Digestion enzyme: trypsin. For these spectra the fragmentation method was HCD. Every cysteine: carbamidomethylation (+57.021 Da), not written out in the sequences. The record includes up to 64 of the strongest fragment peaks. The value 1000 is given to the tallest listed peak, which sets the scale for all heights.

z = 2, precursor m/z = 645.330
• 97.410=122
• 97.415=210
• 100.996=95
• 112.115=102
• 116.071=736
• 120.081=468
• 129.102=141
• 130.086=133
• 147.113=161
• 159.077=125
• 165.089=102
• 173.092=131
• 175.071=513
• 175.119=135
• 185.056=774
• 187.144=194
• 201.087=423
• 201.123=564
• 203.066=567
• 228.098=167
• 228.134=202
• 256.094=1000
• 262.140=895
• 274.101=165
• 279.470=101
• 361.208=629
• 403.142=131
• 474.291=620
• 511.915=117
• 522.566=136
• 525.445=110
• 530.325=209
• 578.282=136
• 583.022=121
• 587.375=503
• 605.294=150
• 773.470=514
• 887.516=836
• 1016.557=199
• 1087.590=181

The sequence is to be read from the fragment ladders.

Precursor m/z 645.330, charge 2+, neutral mass 1288.645 Da.

y series, C-terminal residue first, counted from water plus a proton (19.018):
y1 147.113: +128.095 = K
y2 262.140: +115.027 = D
y3 361.208: +99.068 = V
y4 474.291: +113.083 = L/I
y5 587.375: +113.084 = L/I
y? 773.470: +186.095 = possibly W, or S + V (order not shown)
y? 887.516: +114.046 = N
y? 1016.557: +129.041 = maybe E
y? 1087.590: +71.033 = A
Subtract the last y ion from the whole peptide (MH+): 202.06 = possibly A + M, or D + S (order not shown)

b ions in order from the N-terminus, measured from a proton (1.007):
b2 203.066: +202.059 = possibly A + M, or D + S (order not shown)
b3 274.101: +71.035 = A
b4 403.142: +129.041 = maybe E

Reading, N- to C-terminus: <202.059>A<129.041>N<186.095>LLVDK (unresolved stretches are given as masses). Mass does not tell L from I, so L stands for either.

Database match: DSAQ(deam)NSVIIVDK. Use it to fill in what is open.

DS weighs 202.059, for the gap of 202.059.
Q(deam) weighs 129.043, for the gap of 129.041.
SV weighs 186.100, for the gap of 186.095.
The peptide's calculated mass is 1288.651 Da.

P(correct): 99%
Explained peaks: 129.102 -> y1-18, 130.086 -> y1-17, 147.113 -> y1, 159.077 -> int. SA, 173.092 -> int. AQ(deam)-28, 175.071 -> a2, 185.056 -> b2-18, 201.087 -> int. AQ(deam), 203.066 -> b2, 256.094 -> b3-18, 262.140 -> y2, 274.101 -> b3, 361.208 -> y3, 403.142 -> b4, 474.291 -> y4, 587.375 -> y5, 773.470 -> y7, 887.516 -> y8, 1016.557 -> y9, 1087.590 -> y10